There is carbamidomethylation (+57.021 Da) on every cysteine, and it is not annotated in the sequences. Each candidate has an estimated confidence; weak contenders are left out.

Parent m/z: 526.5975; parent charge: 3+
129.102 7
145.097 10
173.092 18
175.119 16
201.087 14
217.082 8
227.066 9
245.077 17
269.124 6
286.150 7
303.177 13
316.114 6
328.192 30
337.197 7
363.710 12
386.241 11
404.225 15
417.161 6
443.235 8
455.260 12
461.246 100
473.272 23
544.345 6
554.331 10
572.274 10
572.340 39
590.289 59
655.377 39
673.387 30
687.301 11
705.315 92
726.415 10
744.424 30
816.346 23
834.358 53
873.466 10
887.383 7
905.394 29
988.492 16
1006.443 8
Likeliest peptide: KASVSVTAEDEGTQR
Chance of being right: 99%
PTMs: none | Calculated mass: 1576.7693 Da | Mass error: +0.9 ppm | Intensity explained: 98% | Cleavages seen: 11 of 14 | Species: Homo sapiens | Order taken from the database: K1-V4
Identified fragments: {"145.097": "internal TA-CO", "173.092": "internal TA", "175.119": "y1", "201.087": "internal AE", "217.082": "internal ED-CO", "227.066": "internal ED-H2O", "245.077": "internal ED", "286.150": "y2-NH3", "303.177": "y2", "316.114": "internal AED", "328.192": "b7-H2O++", "337.197": "b7++", "363.710": "b8-H2O++", "386.241": "b4", "404.225": "y3", "417.161": "internal TAED", "443.235": "y4-H2O", "455.260": "b5-H2O", "461.246": "y4", "473.272": "b5", "544.345": "a6", "554.331": "b6-H2O", "572.274": "y5-H2O", "572.340": "b6", "590.289": "y5", "655.377": "b7-H2O", "673.387": "b7", "687.301": "y6-H2O", "705.315": "y6", "726.415": "b8-H2O", "744.424": "b8", "816.346": "y7-H2O", "834.358": "y7", "873.466": "b9", "887.383": "y8-H2O", "905.394": "y8", "988.492": "b10", "1006.443": "y9"}

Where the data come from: The sample analysed here came from Homo sapiens. Method used for fragmentation: HCD.